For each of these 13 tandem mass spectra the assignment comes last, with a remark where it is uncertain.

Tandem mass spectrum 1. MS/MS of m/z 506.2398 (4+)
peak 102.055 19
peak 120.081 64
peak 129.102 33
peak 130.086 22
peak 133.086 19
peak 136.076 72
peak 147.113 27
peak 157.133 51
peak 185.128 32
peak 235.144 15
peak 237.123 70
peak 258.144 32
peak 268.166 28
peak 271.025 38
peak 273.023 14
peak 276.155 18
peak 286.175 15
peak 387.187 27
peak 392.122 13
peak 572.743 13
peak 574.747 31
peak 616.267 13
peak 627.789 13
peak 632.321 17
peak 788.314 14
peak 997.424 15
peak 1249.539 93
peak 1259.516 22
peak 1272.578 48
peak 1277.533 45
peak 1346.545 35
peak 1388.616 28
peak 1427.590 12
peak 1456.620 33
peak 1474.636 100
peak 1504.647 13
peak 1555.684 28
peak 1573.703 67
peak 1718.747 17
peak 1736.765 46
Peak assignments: 102.055 imm(E), 120.081 imm(F), 129.102 y1-18, 130.086 y1-17, 136.076 imm(Y), 147.113 y1, 157.133 a2, 185.128 b2, 258.144 y2-18, 268.166 b3-18, 276.155 y2, 286.175 b3, 387.187 y3-18, 632.321 y5, 788.314 b7, 1249.539 a11, 1259.516 b11-18, 1277.533 b11, 1456.620 y12-18, 1474.636 y12, 1504.647 b13, 1555.684 y13-18, 1573.703 y13, 1718.747 y14-18, 1736.765 y14
What it could be:
1) LATYVSDFVNELNLEEK and a calcium ion in place of two protons (+37.947 Da), position not fixed by the fragments (90%)

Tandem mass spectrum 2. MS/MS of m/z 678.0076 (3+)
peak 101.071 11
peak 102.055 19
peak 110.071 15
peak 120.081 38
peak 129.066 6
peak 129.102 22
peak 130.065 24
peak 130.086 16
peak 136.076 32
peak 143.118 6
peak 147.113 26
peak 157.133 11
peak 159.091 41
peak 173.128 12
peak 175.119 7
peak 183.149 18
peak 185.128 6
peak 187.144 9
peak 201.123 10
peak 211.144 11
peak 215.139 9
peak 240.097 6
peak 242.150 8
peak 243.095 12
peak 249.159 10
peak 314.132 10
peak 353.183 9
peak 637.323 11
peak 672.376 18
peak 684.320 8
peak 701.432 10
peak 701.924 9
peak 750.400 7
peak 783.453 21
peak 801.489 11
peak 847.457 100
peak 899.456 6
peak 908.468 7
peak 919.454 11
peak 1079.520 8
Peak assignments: 101.071 imm(Q), 102.055 a1, 129.102 y1-18, 130.086 y1-17, 147.113 y1, 159.091 imm(W), 240.097 b2-18, 353.183 b3-18, 637.323 y5, 750.400 y6, 847.457 y7
What it could be:
1) EQLQLDDGWVPLETM[Oxidation]LK isolated at M+1 (90%)
Chemical formula: C90H143N21O30S | Order taken from the database: E1-V10, E13-L16

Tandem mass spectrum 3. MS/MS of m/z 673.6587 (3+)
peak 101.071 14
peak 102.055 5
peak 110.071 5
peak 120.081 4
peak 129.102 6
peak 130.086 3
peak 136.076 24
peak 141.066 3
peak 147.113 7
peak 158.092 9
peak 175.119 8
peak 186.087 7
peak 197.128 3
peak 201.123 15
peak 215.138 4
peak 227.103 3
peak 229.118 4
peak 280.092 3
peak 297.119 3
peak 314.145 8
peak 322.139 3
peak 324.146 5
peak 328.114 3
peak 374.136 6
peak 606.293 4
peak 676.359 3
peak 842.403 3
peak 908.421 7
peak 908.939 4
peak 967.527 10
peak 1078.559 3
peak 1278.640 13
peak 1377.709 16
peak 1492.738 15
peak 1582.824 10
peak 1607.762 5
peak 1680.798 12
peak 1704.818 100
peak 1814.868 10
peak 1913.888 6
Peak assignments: 101.071 imm(Q), 102.055 imm(E), 136.076 imm(Y), 158.092 a2, 175.119 y1, 186.087 b2, 201.123 internal VE-28, 229.118 internal VE, 297.119 b3-17, 314.145 b3, 328.114 internal PDD, 908.421 y16-17^2, 1078.559 y9, 1278.640 y11, 1377.709 y12, 1492.738 y13, 1607.762 y14, 1704.818 y15, 1814.868 y16-18
What it could be:
1) NAQPDDVAEYAVEVEGRR isolated at M+1 (90%)
Chemical formula: C84H132N26O32 | Order taken from the database: N1-A2, A8-E9, Y10-R17

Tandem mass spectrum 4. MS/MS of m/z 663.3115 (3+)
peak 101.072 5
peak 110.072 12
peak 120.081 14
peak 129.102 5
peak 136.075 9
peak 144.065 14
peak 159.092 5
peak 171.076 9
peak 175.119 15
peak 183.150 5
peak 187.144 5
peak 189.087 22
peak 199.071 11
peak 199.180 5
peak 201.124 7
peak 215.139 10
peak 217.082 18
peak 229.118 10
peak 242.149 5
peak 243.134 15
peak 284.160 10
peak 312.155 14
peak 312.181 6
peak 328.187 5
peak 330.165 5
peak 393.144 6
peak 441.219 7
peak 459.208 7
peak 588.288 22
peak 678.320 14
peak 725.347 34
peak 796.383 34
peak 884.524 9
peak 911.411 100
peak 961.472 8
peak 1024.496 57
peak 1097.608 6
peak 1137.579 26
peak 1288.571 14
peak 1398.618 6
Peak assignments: 101.072 imm(Q), 110.072 imm(H), 120.081 imm(F), 175.119 y1, 187.144 internal TL-28, 189.087 a2, 199.071 b2-18, 201.124 internal ID-28, 215.139 internal TL, 217.082 b2, 229.118 internal ID, 242.149 internal LQ, 243.134 internal LE, 312.155 b3-18, 312.181 y2, 330.165 b3, 393.144 internal LQC[Trioxidation], 441.219 y3, 459.208 b4, 588.288 y4, 725.347 y5, 796.383 y6, 911.411 y7, 1024.496 y8, 1137.579 y9, 1288.571 y10, 1398.618 y11-18
What it could be:
1) DTLELQC[Trioxidation]LIDAHFEHR (90%)
Chemical formula: C84H130N24O30S | Order taken from the database: D1-T2, L5-Q6

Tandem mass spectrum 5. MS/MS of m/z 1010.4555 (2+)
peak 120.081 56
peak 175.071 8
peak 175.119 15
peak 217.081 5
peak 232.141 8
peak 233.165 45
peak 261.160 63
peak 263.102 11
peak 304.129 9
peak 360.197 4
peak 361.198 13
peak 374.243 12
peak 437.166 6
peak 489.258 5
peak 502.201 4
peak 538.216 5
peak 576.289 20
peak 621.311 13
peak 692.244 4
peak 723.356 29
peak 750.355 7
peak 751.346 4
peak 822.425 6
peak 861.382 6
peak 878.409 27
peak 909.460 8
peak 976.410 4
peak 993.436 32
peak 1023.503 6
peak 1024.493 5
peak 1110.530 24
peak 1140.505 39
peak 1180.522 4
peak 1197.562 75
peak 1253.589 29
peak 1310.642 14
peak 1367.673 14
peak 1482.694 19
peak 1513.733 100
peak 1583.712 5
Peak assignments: 120.081 imm(F), 175.071 b2, 175.119 y1, 217.081 internal DT, 263.102 internal FD, 304.129 b3-18, 361.198 y2, 437.166 b4, 489.258 y3, 538.216 b5, 576.289 y4, 692.244 b7-18, 723.356 y5, 822.425 y6, 909.460 y7, 1023.503 y8, 1110.530 y9, 1180.522 y10-17, 1197.562 y10, 1310.642 y11, 1367.673 y12, 1482.694 y13
What it could be:
1) SSFDTN[Deamidated]GISSNSVFSQWR (99%)
Chemical formula: C87H126N24O32 | Order taken from the database: F3-D4

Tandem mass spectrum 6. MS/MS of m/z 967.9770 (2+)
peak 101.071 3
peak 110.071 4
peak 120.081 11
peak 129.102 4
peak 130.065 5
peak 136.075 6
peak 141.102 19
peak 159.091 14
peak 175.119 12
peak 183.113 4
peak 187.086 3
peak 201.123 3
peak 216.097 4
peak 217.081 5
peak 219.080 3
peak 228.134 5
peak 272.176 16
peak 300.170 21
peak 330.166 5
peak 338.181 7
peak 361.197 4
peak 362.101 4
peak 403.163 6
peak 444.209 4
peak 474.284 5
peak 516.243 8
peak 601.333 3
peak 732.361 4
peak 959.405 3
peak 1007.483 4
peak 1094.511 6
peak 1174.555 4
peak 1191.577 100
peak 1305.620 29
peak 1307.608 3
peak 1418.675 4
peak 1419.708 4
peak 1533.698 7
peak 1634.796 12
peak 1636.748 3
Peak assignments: 101.071 imm(Q), 120.081 imm(F), 159.091 imm(W), 175.119 y1, 217.081 internal TD, 228.134 internal LN, 272.176 a2, 300.170 b2, 330.166 internal TDL, 361.197 y2, 403.163 internal WTD, 444.209 internal TDLN, 474.284 y3, 516.243 b4, 732.361 y5, 1007.483 y7, 1094.511 y8, 1174.555 y9-17, 1191.577 y9, 1305.620 y10, 1634.796 y13
What it could be:
1) IWTDLNPSFQEELWR isolated at M+1 (99%)
Chemical formula: C90H128N22O26 | Order taken from the database: I1-W2, T3-D4, F9-Q10

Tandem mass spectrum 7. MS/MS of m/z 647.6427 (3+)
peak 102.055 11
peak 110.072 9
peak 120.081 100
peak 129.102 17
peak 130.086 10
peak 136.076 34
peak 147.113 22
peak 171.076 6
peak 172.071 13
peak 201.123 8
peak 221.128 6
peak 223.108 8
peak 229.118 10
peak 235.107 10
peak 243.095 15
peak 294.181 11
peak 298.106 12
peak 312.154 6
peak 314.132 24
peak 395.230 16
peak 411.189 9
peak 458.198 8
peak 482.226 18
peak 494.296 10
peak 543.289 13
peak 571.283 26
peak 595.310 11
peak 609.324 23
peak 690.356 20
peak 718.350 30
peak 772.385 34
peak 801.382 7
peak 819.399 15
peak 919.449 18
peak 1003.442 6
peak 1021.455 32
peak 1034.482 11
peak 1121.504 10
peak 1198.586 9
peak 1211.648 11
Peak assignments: 102.055 imm(E), 120.081 imm(F), 129.102 y1-18, 130.086 y1-17, 136.076 imm(Y), 147.113 y1, 201.123 internal VT, 294.181 y2, 395.230 y3, 458.198 b4, 494.296 y4, 543.289 a5, 571.283 b5, 609.324 y5, 690.356 a6, 718.350 b6, 772.385 y6, 801.382 b7-18, 819.399 b7, 919.449 y7, 1003.442 b9-18, 1021.455 b9, 1034.482 y8, 1121.504 y9
What it could be:
1) DGREIFTSDFYDVTFK isolated at M+1 (99%)
Chemical formula: C89H126N20O29 | Order taken from the database: D1-E4

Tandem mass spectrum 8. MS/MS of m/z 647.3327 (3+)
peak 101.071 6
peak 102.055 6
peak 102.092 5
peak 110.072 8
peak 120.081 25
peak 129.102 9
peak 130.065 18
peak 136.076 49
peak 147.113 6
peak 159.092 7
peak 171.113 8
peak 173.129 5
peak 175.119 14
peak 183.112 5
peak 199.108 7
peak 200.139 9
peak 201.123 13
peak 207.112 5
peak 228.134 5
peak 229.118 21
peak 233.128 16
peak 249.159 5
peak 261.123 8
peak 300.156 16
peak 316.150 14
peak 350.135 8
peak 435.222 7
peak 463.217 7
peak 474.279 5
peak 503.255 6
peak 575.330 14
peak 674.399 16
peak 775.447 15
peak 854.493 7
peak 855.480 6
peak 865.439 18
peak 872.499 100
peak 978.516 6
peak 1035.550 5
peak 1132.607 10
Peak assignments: 136.076 imm(Y), 159.092 imm(W), 171.113 internal PT-28, 175.119 y1, 199.108 internal PT, 201.123 a2, 229.118 b2, 233.128 internal PY-28, 261.123 internal PY, 300.156 b3, 350.135 internal DAY, 435.222 a4, 463.217 b4, 474.279 y3, 575.330 y4, 674.399 y5, 775.447 y6, 854.493 y7-18, 855.480 y7-17, 872.499 y7, 1132.607 y9
What it could be:
1) LDAYISGSPYPTVTWLR isolated at M+1 (90%)
Chemical formula: C91H135N21O26 | Order taken from the database: L1-D2, I5-S8, P9-Y10, W15-L16

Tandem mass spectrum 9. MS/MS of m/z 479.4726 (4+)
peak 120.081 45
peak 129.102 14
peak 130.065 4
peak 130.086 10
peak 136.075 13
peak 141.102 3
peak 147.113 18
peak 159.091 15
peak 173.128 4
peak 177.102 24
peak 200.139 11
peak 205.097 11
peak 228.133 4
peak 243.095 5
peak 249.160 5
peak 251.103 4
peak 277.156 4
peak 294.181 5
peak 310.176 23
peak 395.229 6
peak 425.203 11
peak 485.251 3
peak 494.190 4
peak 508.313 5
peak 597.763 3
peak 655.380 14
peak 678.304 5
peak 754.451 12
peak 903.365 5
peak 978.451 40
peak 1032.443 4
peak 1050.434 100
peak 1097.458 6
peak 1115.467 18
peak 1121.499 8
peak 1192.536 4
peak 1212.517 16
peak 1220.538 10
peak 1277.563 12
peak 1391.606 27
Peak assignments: 120.081 imm(F), 129.102 y1-18, 130.086 y1-17, 136.075 imm(Y), 147.113 y1, 159.091 imm(W), 200.139 a2, 228.133 b2, 310.176 y2, 425.203 y3, 485.251 b4, 597.763 y11-18^2, 678.304 y6-17, 1050.434 b9, 1097.458 y10-18, 1115.467 y10, 1212.517 y11, 1220.538 b11, 1277.563 b12, 1391.606 b13
What it could be:
1) NLWAAFPPDVAGNVDYK and a calcium ion in place of two protons (+37.947 Da), position not fixed by the fragments (90%)

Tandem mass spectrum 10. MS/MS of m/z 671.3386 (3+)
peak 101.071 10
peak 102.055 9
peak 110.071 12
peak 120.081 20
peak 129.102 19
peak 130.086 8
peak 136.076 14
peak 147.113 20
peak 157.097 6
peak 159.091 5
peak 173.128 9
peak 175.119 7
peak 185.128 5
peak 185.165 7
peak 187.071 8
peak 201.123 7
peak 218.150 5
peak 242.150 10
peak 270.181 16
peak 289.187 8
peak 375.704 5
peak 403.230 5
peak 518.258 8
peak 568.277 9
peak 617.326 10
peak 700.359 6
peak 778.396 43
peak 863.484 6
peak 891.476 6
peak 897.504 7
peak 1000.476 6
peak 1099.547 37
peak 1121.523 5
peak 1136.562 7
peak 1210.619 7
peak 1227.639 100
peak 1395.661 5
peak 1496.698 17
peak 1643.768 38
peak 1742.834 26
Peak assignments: 101.071 imm(Q), 120.081 imm(F), 129.102 a2, 130.086 y1-17, 136.076 imm(Y), 147.113 y1, 157.097 b2, 201.123 y2-17, 218.150 y2, 270.181 b3, 289.187 y3, 1395.661 y13, 1496.698 y14, 1643.768 y15, 1742.834 y16
What it could be:
1) VGIVFTDGRSQDYIGDAAK (90%)
Chemical formula: C88H138N24O30 | Order taken from the database: V1-G2, D7-D16

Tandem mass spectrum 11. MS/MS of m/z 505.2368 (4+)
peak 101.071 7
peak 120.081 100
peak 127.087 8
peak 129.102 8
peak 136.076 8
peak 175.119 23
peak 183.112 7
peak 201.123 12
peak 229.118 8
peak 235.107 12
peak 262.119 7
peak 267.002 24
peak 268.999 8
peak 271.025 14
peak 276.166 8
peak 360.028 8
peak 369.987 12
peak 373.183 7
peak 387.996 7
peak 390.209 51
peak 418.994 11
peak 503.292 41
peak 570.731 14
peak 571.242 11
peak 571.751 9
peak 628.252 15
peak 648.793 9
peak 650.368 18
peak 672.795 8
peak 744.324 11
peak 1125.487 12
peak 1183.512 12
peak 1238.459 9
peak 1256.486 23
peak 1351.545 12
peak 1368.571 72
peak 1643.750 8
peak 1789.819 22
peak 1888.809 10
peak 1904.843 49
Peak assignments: 101.071 imm(Q), 120.081 imm(F), 175.119 y1, 201.123 a2, 229.118 b2, 262.119 internal FN, 276.166 y2, 373.183 y3-17, 390.209 y3, 503.292 y4, 650.368 y5, 672.795 y11^2, 1125.487 b10, 1351.545 b12-17, 1368.571 b12, 1789.819 y15, 1904.843 y16
What it could be:
1) LDFNLADAINQDFLNTR with a calcium ion in place of two protons (+37.947 Da) (unlocalised) (90%)

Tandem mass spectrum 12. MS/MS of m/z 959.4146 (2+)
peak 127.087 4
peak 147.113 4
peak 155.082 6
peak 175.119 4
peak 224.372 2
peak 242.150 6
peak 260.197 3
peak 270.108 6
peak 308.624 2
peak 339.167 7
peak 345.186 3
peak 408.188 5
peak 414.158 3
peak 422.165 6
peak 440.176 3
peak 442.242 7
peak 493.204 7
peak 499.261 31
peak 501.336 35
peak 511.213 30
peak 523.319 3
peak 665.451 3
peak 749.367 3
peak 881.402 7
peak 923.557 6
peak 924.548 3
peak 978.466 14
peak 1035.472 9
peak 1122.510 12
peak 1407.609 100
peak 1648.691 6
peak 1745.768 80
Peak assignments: 127.087 internal GP-28, 155.082 internal GP, 175.119 y1, 270.108 b3, 339.167 internal PP[Oxidation]GA, 345.186 y3, 422.165 b5-18, 440.176 b5, 442.242 y4, 493.204 b6-18, 499.261 y5, 511.213 b6, 881.402 y9, 978.466 y10, 1035.472 y11, 1122.510 y12, 1407.609 y15, 1648.691 y18, 1745.768 y19
What it could be:
1) DGPP[Oxidation]GAP[Oxidation]GDSGPP[Oxidation]GPDGPP[Oxidation]GR (70%)

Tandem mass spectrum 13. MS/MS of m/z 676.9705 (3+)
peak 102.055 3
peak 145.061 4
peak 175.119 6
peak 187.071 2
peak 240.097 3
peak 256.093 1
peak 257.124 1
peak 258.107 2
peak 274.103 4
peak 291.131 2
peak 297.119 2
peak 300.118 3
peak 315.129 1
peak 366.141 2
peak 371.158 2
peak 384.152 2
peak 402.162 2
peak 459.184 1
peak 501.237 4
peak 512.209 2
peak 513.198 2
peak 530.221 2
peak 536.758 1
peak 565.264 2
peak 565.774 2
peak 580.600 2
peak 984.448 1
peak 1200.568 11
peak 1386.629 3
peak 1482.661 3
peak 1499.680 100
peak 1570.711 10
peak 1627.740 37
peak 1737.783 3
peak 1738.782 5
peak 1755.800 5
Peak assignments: 102.055 imm(E), 145.061 b2, 175.119 y1, 187.071 internal GE, 240.097 internal EQ-18, 256.093 b3-18, 257.124 internal QGA, 258.107 internal EQ, 274.103 b3, 297.119 internal GEQ-18, 300.118 internal P[Oxidation]GE, 315.129 internal GEQ, 371.158 internal AP[Oxidation]GE, 384.152 b4-18, 402.162 b4, 459.184 b5, 501.237 y10^2, 512.209 b6-18, 513.198 b6-17, 530.221 b6, 536.758 y11^2, 565.264 y12^2, 984.448 y10-17, 1200.568 y13, 1386.629 y15, 1482.661 y16-17, 1499.680 y16, 1570.711 y17, 1627.740 y18, 1737.783 y19-18, 1738.782 y19-17, 1755.800 y19
What it could be:
1) SGEQGAP[Oxidation]GEAGAP[Oxidation]GPSGSRGDR (70%)

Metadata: Species: Danio rerio. Recorded for this sample: material: larval heads. The proteins had been digested by trypsin. The spectra were recorded on Q Exactive. Where isotope peaks gave a fragment's charge, it was converted to its singly charged m/z.